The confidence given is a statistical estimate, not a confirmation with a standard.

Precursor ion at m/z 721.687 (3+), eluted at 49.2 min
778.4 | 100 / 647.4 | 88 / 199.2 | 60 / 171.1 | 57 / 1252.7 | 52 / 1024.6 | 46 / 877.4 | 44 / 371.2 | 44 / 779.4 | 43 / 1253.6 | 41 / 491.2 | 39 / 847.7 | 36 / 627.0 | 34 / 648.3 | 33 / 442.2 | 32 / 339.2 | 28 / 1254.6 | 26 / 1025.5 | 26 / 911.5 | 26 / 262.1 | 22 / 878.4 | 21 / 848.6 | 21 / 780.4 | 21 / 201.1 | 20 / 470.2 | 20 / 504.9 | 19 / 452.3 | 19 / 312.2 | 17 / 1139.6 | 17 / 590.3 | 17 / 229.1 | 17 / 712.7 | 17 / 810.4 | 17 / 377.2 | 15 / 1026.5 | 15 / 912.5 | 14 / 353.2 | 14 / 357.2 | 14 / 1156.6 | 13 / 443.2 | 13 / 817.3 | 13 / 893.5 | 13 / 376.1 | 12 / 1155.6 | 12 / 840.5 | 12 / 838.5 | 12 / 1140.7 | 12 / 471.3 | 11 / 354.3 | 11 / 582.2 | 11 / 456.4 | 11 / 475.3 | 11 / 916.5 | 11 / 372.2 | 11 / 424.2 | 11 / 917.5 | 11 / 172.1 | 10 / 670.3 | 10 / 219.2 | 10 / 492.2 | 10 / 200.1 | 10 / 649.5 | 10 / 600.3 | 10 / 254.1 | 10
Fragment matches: 262.1 = y2 +DK, 377.2 = y3 +D, 491.2 = y4 +N, 590.3 = y5 +V, 647.4 = y6 +G, 778.4 = y7 +M, 877.4 = y8 +V, 1024.6 = y9 +F, 1155.6 = y10 +M, 1252.7 = y11 +P, 627.0 = y11++, 847.7 = y16++, 199.2 = b2 +VV, 312.2 = b3 +I, 470.2 = b5 +SA, 840.5 = b9, 911.5 = b10 +A, 456.4 = b10++, 504.9 = b11++ +P, 1139.6 = b12 +M, 838.5 = y16-H2O++, 452.3 = b5-H2O, 171.1 = a2, 492.2 = y4 iso1, 648.3 = y6 iso1, 779.4 = y7 iso1, 878.4 = y8 iso1, 912.5 = b10 iso1, 1025.5 = y9 iso1, 1140.7 = b12 iso1, 1253.6 = y11 iso1
Top hit: VVISAPSADAPMFVMGVNDDK
How sure: very strong, 99%
Mods: none; Monoisotopic mass: 2162.0388 Da; Backbone bonds with an ion: 14 of 20; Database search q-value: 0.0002; Protein: Glyceraldehyde-3-phosphate dehydrogenase (Ccel_2275, B8I4V8); Order not fixed by the main ion series: S4-A5, P6-D9, D20-K21

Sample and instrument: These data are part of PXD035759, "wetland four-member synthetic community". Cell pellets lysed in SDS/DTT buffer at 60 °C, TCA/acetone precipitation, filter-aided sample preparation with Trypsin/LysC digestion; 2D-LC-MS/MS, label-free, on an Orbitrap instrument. Sample conditions: organism: Ruminiclostridium cellulolyticum + Desulfovibrio vulgaris + Methanospirillum hungatei + Methanosaeta concilii; strain: H10 + Hildenborough + JF-1 + GP6; material: cells (quad-culture cell pellet); medium: modified VM medium with 10 g/L cellulose. The digestion used trypsin. Precursors were fragmented using HCD; instrument: LTQ Orbitrap Elite. Expect fragment mass errors of up to 0.5 m/z.